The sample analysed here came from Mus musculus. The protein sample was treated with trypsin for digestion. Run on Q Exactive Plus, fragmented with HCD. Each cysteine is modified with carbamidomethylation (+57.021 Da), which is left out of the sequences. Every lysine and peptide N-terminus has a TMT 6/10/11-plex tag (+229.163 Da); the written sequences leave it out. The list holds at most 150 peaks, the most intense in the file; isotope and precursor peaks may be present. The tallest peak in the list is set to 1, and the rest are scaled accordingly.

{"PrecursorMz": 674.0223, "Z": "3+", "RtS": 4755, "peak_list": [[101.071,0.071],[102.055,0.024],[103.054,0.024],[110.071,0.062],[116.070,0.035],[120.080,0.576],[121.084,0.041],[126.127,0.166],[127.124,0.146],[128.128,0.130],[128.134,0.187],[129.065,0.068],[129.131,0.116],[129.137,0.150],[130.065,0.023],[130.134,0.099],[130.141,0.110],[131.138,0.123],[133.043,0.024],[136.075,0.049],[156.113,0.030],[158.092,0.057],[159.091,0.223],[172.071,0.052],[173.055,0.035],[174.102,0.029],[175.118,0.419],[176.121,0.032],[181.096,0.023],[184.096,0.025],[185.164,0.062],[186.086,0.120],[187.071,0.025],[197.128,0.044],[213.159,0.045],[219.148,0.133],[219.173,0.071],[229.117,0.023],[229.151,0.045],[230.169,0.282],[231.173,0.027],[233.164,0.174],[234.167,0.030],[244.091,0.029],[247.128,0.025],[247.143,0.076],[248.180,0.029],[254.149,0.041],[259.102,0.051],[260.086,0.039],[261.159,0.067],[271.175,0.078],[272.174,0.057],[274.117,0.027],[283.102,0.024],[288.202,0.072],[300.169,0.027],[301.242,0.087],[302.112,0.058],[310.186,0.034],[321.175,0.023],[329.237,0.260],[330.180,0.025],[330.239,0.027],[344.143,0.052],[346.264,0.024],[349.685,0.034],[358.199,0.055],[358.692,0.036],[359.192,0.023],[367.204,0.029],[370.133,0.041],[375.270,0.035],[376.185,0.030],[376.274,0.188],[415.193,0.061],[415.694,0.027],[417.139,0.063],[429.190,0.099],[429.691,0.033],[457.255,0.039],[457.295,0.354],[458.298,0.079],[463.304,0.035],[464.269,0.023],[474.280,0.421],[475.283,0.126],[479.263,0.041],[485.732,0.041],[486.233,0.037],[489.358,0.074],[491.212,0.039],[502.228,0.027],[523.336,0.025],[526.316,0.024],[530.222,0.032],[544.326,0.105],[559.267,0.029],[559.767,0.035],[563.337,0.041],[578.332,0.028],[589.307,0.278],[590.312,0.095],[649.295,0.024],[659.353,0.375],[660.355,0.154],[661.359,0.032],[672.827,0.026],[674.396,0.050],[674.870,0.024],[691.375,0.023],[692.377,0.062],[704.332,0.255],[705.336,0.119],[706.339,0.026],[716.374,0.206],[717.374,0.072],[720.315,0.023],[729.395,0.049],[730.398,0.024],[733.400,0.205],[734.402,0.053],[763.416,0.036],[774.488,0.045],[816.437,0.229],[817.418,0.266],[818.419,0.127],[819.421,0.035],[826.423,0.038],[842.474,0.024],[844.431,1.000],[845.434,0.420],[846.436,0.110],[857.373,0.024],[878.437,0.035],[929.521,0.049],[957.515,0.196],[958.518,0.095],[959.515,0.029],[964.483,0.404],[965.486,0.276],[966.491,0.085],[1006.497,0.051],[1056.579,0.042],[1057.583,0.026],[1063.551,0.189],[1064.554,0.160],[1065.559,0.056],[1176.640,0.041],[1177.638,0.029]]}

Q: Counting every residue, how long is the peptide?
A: 15 residues in total.

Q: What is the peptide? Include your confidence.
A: VQSDGQIVFIDDWIR
Assignment confidence: confident
Runners-up: none

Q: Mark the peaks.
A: 175.118 y(1), 288.202 y(2), 474.280 y(3), 589.307 y(4), 704.332 y(5), 817.418 y(6), 964.483 y(7), 1063.551 y(8), 1176.640 y(9), 329.237 b(1), 457.295 b(2), 544.326 b(3), 659.353 b(4), 716.374 b(5), 844.431 b(6), 957.515 b(7), 1056.579 b(8), 158.092 y(1)-17, 271.175 y(2)-17, 457.255 y(3)-17, 526.316 b(3)-18, 826.423 b(6)-18, 301.242 a(1), 816.437 a(6), 929.521 a(7), 173.055 internal-DG, 185.164 internal-IV-28, 186.086 internal-GQ, 213.159 internal-IV, 219.148 internal-VF-28, 229.117 internal-ID, 233.164 internal-FI-28, 247.143 internal-VF, 260.086 internal-SDG, 261.159 internal-FI, 272.174 internal-WI-28, 274.117 internal-DW-28, 300.169 internal-WI, 302.112 internal-DW, 344.143 internal-IDD, 376.185 internal-FID, 415.193 internal-DWI, 417.139 internal-DDW, 491.212 internal-FIDD, 530.222 internal-IDDW, 101.071 imm(Q), 120.080 imm(F), 159.091 imm(W), 230.169 whole tag, 126.127 tag reporter, 127.124 tag reporter, 128.128 tag reporter, 128.134 tag reporter, 129.131 tag reporter, 129.137 tag reporter, 130.134 tag reporter, 130.141 tag reporter, 131.138 tag reporter, 121.084 imm(F) isotope, 176.121 y(1) isotope, 231.173 whole tag isotope, 234.167 internal-FI-28 isotope, 330.239 b(1) isotope, 458.298 b(2) isotope, 475.283 y(3) isotope, 590.312 y(4) isotope, 660.355 b(4) isotope, 661.359 b(4) 2nd isotope, 705.336 y(5) isotope, 706.339 y(5) 2nd isotope, 717.374 b(5) isotope, 818.419 y(6) isotope, 819.421 y(6) 2nd isotope, 845.434 b(6) isotope, 846.436 b(6) 2nd isotope, 958.518 b(7) isotope, 959.515 b(7) 2nd isotope, 965.486 y(7) isotope, 966.491 y(7) 2nd isotope, 1057.583 b(8) isotope, 1064.554 y(8) isotope, 1065.559 y(8) 2nd isotope, 1177.638 y(9) isotope